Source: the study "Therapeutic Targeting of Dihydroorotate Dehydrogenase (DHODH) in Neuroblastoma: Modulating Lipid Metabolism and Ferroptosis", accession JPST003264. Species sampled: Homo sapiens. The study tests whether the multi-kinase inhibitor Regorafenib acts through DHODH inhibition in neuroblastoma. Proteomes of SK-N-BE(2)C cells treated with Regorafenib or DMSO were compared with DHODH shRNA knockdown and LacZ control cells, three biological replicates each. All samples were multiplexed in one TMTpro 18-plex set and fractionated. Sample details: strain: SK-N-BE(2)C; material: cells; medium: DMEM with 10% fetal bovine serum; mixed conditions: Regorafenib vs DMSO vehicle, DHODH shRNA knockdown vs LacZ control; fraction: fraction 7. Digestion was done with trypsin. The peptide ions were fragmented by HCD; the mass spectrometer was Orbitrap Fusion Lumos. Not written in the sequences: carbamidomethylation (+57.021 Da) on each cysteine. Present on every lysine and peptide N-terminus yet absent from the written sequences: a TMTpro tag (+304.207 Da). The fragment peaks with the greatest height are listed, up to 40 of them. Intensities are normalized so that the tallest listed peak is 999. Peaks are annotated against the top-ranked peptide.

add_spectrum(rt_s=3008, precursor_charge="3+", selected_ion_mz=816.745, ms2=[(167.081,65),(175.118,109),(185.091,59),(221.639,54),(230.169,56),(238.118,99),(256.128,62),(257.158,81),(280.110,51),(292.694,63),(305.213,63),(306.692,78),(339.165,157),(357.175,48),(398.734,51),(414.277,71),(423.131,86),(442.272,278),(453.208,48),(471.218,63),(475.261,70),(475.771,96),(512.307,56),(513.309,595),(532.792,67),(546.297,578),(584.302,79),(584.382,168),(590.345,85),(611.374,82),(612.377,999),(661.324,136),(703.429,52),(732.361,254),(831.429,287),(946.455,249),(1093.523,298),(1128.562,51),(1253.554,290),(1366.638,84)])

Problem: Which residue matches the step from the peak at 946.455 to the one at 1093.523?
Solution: The gap amounts to 147.068; the matching residue is phenylalanine (F) at residue mass 147.068.

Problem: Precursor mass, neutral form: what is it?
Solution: Take the m/z, subtract 1.00728, multiply what remains by 3, and you get 2447.213 Da.

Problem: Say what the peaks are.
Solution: y1 175.12; y5 475.26; y6 546.30; y7 661.32; y8 732.36; y9 831.43; y10 946.46; y11 1093.52; y12 1253.55; y13 1366.64; b1 442.27; b1++ 221.64; b2 513.31; b2++ 257.16; b3 612.38; b3++ 306.69; b5++ 398.73; b7-H2O++ 475.77; b8-H2O++ 532.79; b20-H2O++ 1128.56; a1 414.28; a3 584.38; int. PS-H2O 167.08; int. PS 185.09; int. PSA-H2O 238.12; int. PSA 256.13; int. PSAT 357.18; int. CFD 423.13; int. PSATN 471.22; int. PSATNL 584.30; tag ion 305.21

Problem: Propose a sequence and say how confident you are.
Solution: HAVPSATNLCFDVADAGAATR [confident, 99%]